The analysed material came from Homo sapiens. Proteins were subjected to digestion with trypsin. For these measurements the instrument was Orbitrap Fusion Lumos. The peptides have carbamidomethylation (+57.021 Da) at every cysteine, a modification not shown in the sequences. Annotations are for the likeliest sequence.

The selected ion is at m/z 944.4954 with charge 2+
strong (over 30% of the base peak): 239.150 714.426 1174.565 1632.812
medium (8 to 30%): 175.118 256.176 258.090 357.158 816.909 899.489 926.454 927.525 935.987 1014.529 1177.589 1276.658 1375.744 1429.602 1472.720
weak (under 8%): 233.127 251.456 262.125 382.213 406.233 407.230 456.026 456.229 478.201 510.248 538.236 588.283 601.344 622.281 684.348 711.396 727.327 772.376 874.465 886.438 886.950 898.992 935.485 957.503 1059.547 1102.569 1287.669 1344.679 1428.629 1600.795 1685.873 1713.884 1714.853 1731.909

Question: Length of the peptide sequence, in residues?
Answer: 17 residues.

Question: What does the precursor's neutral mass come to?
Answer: 1886.976 Da, which is the difference m/z − 1.00728 multiplied by 2.

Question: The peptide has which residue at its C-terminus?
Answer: Arginine (R).

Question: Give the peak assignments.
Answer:
* 175.118 = y1
* 601.344 = y5
* 714.426 = y6
* 957.503 = y9
* 1014.529 = y10
* 1177.589 = y11
* 1276.658 = y12
* 1375.744 = y13
* 1632.812 = y15
* 816.909 = y15++
* 256.176 = b2
* 711.396 = b6
* 874.465 = b7
* 1059.547 = b10
* 1174.565 = b11
* 1287.669 = b12
* 1344.679 = b13
* 1472.720 = b14
* 1600.795 = b15
* 1713.884 = b16
* 886.438 = y16-NH3++
* 239.150 = b2-NH3
* 1685.873 = a16
* 935.485 = precursor-H2O++
* 935.987 = precursor-NH3++
* 258.090 = PC internal
* 357.158 = PCV internal
* 456.229 = PCVV internal

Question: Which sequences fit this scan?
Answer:
  VRPCVVYGGADIGQQIR, 0.99

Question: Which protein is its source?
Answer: ATP-dependent RNA helicase DDX3X (DDX3X, O00571), residues 295 to 311 (shared; other genes: 1).